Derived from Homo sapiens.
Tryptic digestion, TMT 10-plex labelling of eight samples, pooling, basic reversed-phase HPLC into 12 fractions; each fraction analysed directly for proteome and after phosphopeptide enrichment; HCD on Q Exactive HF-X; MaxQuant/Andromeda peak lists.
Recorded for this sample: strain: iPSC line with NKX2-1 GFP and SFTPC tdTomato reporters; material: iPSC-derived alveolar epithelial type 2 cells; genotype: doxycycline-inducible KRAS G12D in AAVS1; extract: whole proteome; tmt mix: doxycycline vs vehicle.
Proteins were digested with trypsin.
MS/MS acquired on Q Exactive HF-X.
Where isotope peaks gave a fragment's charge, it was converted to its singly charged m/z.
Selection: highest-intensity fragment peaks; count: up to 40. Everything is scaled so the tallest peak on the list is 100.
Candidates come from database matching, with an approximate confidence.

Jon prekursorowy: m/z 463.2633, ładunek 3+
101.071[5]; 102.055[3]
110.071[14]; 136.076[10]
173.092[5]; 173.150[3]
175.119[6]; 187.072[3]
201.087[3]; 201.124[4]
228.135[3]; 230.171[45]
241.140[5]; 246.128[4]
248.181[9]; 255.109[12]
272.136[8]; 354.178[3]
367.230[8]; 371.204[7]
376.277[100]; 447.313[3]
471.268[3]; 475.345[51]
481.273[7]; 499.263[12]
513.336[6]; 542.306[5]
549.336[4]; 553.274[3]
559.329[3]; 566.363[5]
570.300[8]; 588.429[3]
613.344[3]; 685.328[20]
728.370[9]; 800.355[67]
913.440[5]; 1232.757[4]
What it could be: {"DRVQADDLVK[TMT6plex]": "99%"}
Modified residues: a TMT 6/10/11-plex tag on K10
Calculated mass: 1386.7670 Da
Error: +0.8 ppm
Explained intensity: 75%
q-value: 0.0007
Peak annotations: 101.07 imm(Q); 187.07 int(AD); 228.14 int(VQ); 230.17 cleaved tag; 255.11 b2-17; 272.14 b2; 354.18 b3-17; 371.20 b3; 376.28 y1; 471.27 a4; 475.35 y2; 499.26 b4; 542.31 a5; 553.27 b5-17; 570.30 b5; 588.43 y3; 685.33 b6; 800.36 b7; 913.44 b8